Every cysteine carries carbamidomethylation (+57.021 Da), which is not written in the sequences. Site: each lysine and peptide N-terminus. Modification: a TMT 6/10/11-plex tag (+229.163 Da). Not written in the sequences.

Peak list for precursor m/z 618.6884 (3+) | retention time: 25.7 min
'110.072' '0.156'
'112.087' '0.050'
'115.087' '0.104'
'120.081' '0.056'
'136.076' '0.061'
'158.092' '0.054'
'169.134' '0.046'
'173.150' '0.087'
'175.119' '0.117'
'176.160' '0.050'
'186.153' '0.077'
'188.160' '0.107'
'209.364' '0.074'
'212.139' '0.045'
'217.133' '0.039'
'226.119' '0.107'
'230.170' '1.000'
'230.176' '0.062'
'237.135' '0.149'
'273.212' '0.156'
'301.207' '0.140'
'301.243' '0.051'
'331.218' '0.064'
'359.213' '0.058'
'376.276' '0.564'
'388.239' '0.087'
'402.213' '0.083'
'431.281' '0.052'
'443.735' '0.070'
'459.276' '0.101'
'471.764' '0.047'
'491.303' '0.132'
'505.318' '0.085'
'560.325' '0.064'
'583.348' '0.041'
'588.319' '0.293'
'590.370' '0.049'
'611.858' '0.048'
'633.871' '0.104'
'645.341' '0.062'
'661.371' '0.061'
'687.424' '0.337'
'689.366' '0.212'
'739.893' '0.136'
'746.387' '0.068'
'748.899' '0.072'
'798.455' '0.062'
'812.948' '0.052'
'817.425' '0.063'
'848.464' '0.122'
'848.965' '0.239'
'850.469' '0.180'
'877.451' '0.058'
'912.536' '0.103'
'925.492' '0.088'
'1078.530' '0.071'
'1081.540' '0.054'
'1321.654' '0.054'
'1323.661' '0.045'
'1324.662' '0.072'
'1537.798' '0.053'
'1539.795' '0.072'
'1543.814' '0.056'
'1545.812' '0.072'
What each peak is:
| m/z | ion |
|---|---|
| 376.276 | y1 |
| 491.303 | y2 |
| 590.370 | y3 |
| 687.424 | y4 |
| 912.536 | y6 |
| 583.348 | y8^2 |
| 633.871 | y9^2 |
| 301.207 | b1 |
| 388.239 | b2 |
| 459.276 | b3 |
| 588.319 | b4 |
| 689.366 | b5 |
| 471.764 | b7^2 |
| 739.893 | b12^2 |
| 798.455 | y5-NH3 |
| 925.492 | b7-NH3 |
| 273.212 | a1 |
| 431.281 | a3 |
| 560.325 | a4 |
| 661.371 | a5 |
| 112.087 | immonium R-NH3 |
| 230.170 | whole tag |
Candidates: {"ASAETPRPQPVDK": "very high"}
Modified residues: only the fixed ones | Molecular formula: C75[13C]8H138N20[15N]2O25 | Intensity explained: 54% | Bonds covered: 10 of 12 | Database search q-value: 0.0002 | Source protein: RING finger protein 214 (RNF214, Q8ND24) | Measured neutral mass: 1853.043 Da | Residues the ladder does not order: P6-R7, P8-Q9

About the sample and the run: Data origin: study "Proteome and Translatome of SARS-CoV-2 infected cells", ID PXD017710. The sample under study is from Homo sapiens. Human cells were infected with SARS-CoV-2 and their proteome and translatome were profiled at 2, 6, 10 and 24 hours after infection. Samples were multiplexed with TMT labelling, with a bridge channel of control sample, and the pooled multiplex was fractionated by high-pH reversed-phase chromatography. Conditions of this sample: run type: fraction series; material: cells; fraction: 3. Proteolysis was carried out with trypsin. Acquisition details: instrument Q Exactive HF, fragmentation HCD.